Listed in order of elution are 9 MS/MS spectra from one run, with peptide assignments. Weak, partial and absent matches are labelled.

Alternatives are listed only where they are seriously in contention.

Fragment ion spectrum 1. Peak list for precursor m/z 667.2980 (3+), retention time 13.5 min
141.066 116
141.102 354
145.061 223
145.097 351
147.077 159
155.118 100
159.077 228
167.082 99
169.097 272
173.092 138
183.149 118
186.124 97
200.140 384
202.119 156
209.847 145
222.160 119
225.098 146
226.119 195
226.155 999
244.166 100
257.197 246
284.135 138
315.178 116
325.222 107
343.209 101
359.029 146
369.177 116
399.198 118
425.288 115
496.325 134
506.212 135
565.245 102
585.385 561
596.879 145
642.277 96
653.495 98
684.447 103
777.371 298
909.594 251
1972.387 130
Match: unknown
Measured neutral mass: 1998.872 Da

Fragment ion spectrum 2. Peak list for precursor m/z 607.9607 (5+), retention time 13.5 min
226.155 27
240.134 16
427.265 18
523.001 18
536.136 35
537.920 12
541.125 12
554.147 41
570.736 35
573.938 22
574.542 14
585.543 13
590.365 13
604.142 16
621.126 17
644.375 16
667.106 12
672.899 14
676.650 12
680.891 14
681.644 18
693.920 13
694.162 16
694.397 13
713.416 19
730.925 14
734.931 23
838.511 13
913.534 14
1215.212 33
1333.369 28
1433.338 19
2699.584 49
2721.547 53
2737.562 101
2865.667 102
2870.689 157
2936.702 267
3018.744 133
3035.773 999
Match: VAKQEKKKKKTGRAKRRMQYNRRF
Certainty: possible, 60%
Alternative assignments: none close
Measured neutral mass: 3034.767 Da
Assigned peaks:
3035.773 → precursor
2936.702 → y23
2870.689 → b23
2865.667 → y22
2737.562 → y21
573.938 → y22(5+)
1433.338 → y22(2+)
427.265 → b4

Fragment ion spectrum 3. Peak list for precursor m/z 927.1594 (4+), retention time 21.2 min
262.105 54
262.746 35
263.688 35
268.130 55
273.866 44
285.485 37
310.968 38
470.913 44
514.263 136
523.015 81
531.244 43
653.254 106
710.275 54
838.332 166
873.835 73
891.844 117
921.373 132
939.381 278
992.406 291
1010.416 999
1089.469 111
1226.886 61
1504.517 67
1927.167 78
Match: none found
Measured neutral mass: 3704.608 Da

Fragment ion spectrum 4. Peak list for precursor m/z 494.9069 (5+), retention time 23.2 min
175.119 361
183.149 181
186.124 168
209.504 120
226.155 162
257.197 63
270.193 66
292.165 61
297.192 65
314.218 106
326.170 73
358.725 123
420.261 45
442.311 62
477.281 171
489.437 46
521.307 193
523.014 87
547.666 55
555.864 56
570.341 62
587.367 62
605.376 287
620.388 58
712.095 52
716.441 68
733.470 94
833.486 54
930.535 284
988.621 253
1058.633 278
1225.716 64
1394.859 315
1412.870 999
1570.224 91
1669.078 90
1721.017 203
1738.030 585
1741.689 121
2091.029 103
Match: KGKKYKPLDLRPKKTRAMRR
Certainty: probable, 90%
Alternative assignments: none close
Modifications: none
Molecular formula: C109H196N38O25S
Monoisotopic mass: 2469.4955 Da
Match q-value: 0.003
Protein match: Large ribosomal subunit protein uL29 (RPL35, P42766)
Measured neutral mass: 2469.498 Da
Assigned peaks:
1412.870 → y11
1738.030 → y14
175.119 → y1
1394.859 → y11-H2O
605.376 → b5
1058.633 → b9
1721.017 → y14-NH3
521.307 → b9-NH3(2+)
477.281 → internal GKKY
186.124 → b2
226.155 → internal KP
358.725 → b6-NH3(2+)
314.218 → b3
733.470 → b6
326.170 → internal PLD
716.441 → b6-NH3
270.193 → internal LR
297.192 → b3-NH3
257.197 → internal KK
442.311 → b4
587.367 → b5-H2O
292.165 → internal KY
547.666 → y13(3+)
420.261 → internal KKY

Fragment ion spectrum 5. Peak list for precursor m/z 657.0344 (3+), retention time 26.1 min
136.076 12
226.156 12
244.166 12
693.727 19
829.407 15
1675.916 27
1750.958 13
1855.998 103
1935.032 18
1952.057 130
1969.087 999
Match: HRNGIKKPRSQRYESL
Certainty: possible, 60%
Alternative assignments: none close
Measured neutral mass: 1968.081 Da
Assigned peaks:
1969.087 → precursor
1675.916 → y14
1750.958 → b14
136.076 → Imm-Y

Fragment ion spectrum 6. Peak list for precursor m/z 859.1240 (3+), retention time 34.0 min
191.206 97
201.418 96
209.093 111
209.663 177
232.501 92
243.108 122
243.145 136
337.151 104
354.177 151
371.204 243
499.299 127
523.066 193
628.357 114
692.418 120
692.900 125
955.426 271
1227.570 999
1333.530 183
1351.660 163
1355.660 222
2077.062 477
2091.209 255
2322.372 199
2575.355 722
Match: KNQKFGFGGKKKGSKWNTRESY
Certainty: probable, 90%
Alternative assignments: none close
Modifications: none
Molecular formula: C116H179N35O32
Monoisotopic mass: 2574.3455 Da
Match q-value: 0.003
Protein match: Probable rRNA-processing protein EBP2 (EBNA1BP2, Q99848)
Measured neutral mass: 2574.350 Da
Assigned peaks:
1227.570 → y10
2575.355 → precursor
2077.062 → y18
955.426 → y7
371.204 → b3
1355.660 → y11
354.177 → b3-NH3
243.145 → b2
499.299 → b4
243.108 → internal NQ
628.357 → b5-H2O

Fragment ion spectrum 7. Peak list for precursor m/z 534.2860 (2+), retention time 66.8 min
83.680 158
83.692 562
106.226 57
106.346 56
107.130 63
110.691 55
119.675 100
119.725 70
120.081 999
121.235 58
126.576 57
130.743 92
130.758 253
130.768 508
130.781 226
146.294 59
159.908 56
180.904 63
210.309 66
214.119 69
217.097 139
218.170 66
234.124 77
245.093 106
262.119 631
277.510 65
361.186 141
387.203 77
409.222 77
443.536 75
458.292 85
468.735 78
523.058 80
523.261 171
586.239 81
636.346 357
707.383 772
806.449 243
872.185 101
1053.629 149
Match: FNVALNARY
Certainty: confident, 98%
Alternative assignments: none close
Modifications: none
Molecular formula: C49H74N14O13
Monoisotopic mass: 1066.5560 Da
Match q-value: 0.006
Protein match: Latent-transforming growth factor beta-binding protein 1 (LTBP1, Q14766)
Measured neutral mass: 1066.557 Da
Assigned peaks:
120.081 → Imm-F
707.383 → y6
262.119 → b2
636.346 → y5
806.449 → y7
523.261 → y4
361.186 → b3
245.093 → b2-NH3
234.124 → a2
409.222 → y3
214.119 → internal NV

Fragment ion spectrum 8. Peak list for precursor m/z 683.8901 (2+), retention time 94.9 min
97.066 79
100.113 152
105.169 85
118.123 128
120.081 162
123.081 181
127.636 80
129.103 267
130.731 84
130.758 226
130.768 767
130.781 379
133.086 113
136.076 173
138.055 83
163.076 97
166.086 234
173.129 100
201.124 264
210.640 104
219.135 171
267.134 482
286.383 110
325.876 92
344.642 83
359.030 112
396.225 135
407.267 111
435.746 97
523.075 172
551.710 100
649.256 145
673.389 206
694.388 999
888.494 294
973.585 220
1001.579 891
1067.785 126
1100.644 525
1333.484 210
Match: TPREPLPPIVTF
Certainty: confident, 98%
Alternative assignments: none close
Modifications: none
Molecular formula: C65H103N15O17
Monoisotopic mass: 1365.7656 Da
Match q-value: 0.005
Protein match: Neurogenic locus notch homolog protein 2 (NOTCH2, Q04721)
Measured neutral mass: 1365.766 Da
Assigned peaks:
694.388 → b6
1001.579 → b9
1100.644 → b10
267.134 → y2
888.494 → b8
201.124 → internal VT
166.086 → y1
973.585 → a9
673.389 → y6
120.081 → Imm-F
396.225 → b7(2+)
407.267 → internal PPIV
173.129 → internal VT-CO
435.746 → b8-H2O(2+)

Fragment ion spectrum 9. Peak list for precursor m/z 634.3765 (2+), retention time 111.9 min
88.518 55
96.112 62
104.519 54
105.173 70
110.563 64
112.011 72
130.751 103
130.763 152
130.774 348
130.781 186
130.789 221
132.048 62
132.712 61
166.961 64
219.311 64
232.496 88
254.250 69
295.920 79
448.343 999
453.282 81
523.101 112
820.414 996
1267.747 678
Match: not identified
Measured neutral mass: 1266.738 Da

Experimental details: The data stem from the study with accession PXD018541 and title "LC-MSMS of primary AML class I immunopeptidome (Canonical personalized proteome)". Sample from Homo sapiens. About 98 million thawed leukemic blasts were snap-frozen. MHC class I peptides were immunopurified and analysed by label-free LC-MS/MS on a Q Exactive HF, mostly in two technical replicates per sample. Recorded for this sample: material: leukemic blasts; clinical group: acute myeloid leukemia; extract: MHC class I peptides. Peptides analyzed as is, no protease digest. Instrument: Q Exactive HF.